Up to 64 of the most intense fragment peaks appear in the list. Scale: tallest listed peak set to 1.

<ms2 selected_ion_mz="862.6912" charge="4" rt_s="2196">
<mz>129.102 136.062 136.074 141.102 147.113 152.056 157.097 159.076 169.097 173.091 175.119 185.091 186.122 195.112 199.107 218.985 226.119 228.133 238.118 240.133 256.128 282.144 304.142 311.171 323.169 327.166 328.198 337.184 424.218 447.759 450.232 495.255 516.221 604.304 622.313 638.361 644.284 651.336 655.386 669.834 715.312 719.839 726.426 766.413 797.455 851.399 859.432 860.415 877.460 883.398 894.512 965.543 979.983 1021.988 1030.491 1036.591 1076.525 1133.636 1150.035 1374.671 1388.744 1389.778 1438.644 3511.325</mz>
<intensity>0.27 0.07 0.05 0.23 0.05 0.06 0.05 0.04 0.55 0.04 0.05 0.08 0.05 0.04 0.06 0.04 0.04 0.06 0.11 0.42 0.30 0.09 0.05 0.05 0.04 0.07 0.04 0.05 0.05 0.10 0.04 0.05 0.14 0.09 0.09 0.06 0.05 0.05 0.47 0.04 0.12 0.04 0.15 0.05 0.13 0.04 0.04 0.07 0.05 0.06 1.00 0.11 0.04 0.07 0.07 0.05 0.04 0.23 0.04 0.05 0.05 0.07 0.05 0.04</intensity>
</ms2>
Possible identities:
* M(ox)RPDQAPAKEPSNPPSPAATPASPAAPAAPASRPK (0.99)
PTMs: oxidation on M1; Theoretical neutral mass: 3446.7365 Da; Bonds covered: 17 of 34; Protein match: Probable RNA-binding protein sce3 (ALT_3464, A0AAN4T9I1); Protein positions: 291-325; Observed mass: 3446.736 Da; Order taken from the database: M1-R2, P3-D4, P7-A8, K9-N13, P14-S16, P17-A19, P21-S23, P30-P34
Peak identities: y1-H2O+ (129.102), internal-AP-CO (141.102), y1+ (147.113), internal-PS-CO (157.097), internal-AS (159.076), internal-AP (169.097), internal-AT (173.091), internal-PS (185.091), internal-PP (195.112), internal-TP (199.107), internal-SPA-H2O (238.118), internal-APA (240.133), internal-SPA (256.128), internal-PPS (282.144), b2+ (304.142), internal-AAPA (311.171), internal-SPAA (327.166), y6++ (328.198), internal-PAAP (337.184), internal-PSPAA (424.218), y9++ (447.759), internal-PPSPA (450.232), internal-PASPAA (495.255), b4+ (516.221), y6-NH3+ (638.361), b5+ (644.284), y6+ (655.386), b6+ (715.312), b13++ (719.839), y7+ (726.426), y8+ (797.455), b16-H2O++ (851.399), b16++ (860.415), b8+ (883.398), y9+ (894.512), y10+ (965.543), b19++ (979.983), b20-NH3++ (1021.988), b20++ (1030.491), y11+ (1036.591), y12+ (1133.636), b13-CH4SO+ (1374.671), y15+ (1388.744)

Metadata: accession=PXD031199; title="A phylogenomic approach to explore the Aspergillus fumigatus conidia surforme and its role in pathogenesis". Experimental condition: material: conidial surface peptides (trypsin shaving); medium: potato dextrose agar. The proteins were cleaved with trypsin. Mass spectrometer used: Q Exactive HF.